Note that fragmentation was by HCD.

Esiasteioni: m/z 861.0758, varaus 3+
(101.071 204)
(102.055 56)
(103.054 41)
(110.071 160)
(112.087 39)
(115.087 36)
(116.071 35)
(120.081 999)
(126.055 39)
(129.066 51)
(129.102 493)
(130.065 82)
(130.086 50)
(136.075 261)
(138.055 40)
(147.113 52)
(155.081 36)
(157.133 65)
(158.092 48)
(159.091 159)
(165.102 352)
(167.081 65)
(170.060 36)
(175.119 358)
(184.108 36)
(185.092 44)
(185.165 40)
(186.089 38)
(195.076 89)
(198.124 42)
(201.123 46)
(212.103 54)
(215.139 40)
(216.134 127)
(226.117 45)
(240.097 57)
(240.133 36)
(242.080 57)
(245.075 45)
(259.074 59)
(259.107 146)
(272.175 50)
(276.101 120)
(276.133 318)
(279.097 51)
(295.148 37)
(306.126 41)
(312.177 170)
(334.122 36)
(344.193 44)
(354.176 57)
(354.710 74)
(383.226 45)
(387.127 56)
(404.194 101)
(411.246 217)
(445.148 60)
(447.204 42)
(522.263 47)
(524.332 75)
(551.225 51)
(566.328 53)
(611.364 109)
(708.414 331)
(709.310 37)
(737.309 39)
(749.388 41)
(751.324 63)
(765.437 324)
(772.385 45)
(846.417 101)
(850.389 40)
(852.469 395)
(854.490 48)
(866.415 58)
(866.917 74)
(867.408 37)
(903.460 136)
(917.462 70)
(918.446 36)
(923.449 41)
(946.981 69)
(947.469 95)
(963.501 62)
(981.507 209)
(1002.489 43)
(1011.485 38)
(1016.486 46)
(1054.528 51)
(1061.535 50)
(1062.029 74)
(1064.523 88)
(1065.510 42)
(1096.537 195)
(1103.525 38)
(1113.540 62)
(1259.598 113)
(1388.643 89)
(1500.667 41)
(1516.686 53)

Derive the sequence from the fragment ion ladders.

The precursor's neutral mass is 2580.206 Da, given m/z 861.0758 and charge 3+.

y-ion ladder, read starting at the C-terminus, from H2O plus a proton (19.018):
y1 175.119: +156.101 = R
y2 312.177: +137.058 = H
y3 411.246: +99.069 = V
y4 524.332: +113.086 = L/I
y5 611.364: +87.032 = S
y6 708.414: +97.050 = P
y7 765.437: +57.023 = G
y8 852.469: +87.032 = S
y9 981.507: +129.038 = E
y10 1096.537: +115.030 = D
y11 1259.598: +163.061 = Y
y12 1388.643: +129.045 = E
y13 1516.686: +128.043 = Q
From: last y ion; to: whole peptide (MH+); difference: 1064.53 = a gap, not read here

b ladder, starting at 1.007 for a proton, read from the N-terminus:
b2 276.133: +275.126 = a gap that fits F + Q, or K + M(+15.99) (order open)
b3 404.194: +128.061 = Q
b4 551.225: +147.031 = M(+15.99)
b5 737.309: +186.084 = W
b6 850.389: +113.080 = L/I
b8 1065.510: +215.121 = a gap that fits K + S (order open)

Together the steps give <275.126>QM(+15.99)WL<215.121>QEYDESGPSLVHR, with each open stretch written as its mass. Read L as L or I.

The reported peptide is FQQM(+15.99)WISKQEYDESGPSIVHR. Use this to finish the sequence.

275.126 Da is FQ, whose residues add up to 275.127.
215.121 Da is SK, whose residues add up to 215.127.
The whole peptide comes to 2580.207 Da, against 2580.206 measured.

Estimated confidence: almost certain
Fragment annotation: 175.119 = y1+; 312.177 = y2+; 411.246 = y3+; 524.332 = y4+; 611.364 = y5+; 708.414 = y6+; 354.710 = y6++; 765.437 = y7+; 383.226 = y7++; 852.469 = y8+; 981.507 = y9+; 1096.537 = y10+; 1259.598 = y11+; 1388.643 = y12+; 1516.686 = y13+; 866.415 = y15++; 276.133 = b2+; 404.194 = b3+; 551.225 = b4+; 737.309 = b5+; 850.389 = b6+; 1065.510 = b8+; 158.092 = y1-NH3+; 295.148 = y2-NH3+; 963.501 = y9-H2O+; 259.107 = b2-NH3+; 709.310 = a5+; 155.081 = internal GP; 167.081 = internal PS-H2O; 185.092 = internal PS; 198.124 = internal SK-H2O; 201.123 = internal IS; 216.134 = internal SK; 245.075 = internal DE; 276.101 = internal QM(+15.99); 279.097 = internal YD; 306.126 = internal M(+15.99)W-CO; 334.122 = internal M(+15.99)W; 344.193 = internal SKQ; 447.204 = internal M(+15.99)WI; 101.071 = imm. Q; 102.055 = imm. E; 110.071 = imm. H; 112.087 = imm. R-NH3; 120.081 = imm. F; 136.075 = imm. Y; 159.091 = imm. W; 866.917 = y15++ 13C